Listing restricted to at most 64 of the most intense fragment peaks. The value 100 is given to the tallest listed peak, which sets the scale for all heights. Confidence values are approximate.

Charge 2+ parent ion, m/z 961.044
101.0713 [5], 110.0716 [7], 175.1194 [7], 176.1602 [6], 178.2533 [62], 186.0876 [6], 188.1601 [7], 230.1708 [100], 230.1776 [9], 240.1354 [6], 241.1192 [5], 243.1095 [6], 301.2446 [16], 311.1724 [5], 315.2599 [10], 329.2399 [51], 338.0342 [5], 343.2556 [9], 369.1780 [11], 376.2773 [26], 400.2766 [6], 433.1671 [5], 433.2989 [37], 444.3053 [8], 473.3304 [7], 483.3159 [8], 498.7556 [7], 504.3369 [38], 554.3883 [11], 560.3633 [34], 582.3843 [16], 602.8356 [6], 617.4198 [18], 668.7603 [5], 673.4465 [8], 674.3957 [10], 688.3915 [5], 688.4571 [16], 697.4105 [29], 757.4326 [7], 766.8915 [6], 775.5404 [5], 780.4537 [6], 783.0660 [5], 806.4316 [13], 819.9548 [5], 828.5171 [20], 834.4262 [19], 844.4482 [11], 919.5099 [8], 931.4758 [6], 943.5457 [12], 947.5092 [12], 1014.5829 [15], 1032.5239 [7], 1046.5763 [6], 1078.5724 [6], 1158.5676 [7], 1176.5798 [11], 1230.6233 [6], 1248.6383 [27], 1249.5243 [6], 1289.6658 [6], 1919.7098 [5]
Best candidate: (tmt)-LTTEC(cam)LVSDIPSK(tmt)
Match confidence: 99%
Could also be: n/a
Chemical formula: C78[13C]8H147N17[15N]2O27S | Intensity explained: 34% | Backbone bonds with an ion: 9 of 12 | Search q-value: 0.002 | Source protein: Chaperonin GroEL (groEL, B8FNT7) | Residues: 512-524 | Species: Desulfitobacterium hafniense | Termini: one end was not made by the enzyme
Fragment assignments:
whole tag	230.1708
a1	315.2599
b1	343.2556
y1	376.2773
b2	444.3053
y3	560.3633
y4	673.4465
b4	674.3957
a5	806.4316
b5	834.4262
a6	919.5099
b6	947.5092
b7	1046.5763
b9-H2O	1230.6233
b9	1248.6383

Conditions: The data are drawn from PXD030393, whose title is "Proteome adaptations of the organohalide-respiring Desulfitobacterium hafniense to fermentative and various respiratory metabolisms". Taxon: Desulfitobacterium hafniense DCB-2. Digestion was done with trypsin. How were the spectra acquired? On Orbitrap Fusion Lumos, using HCD.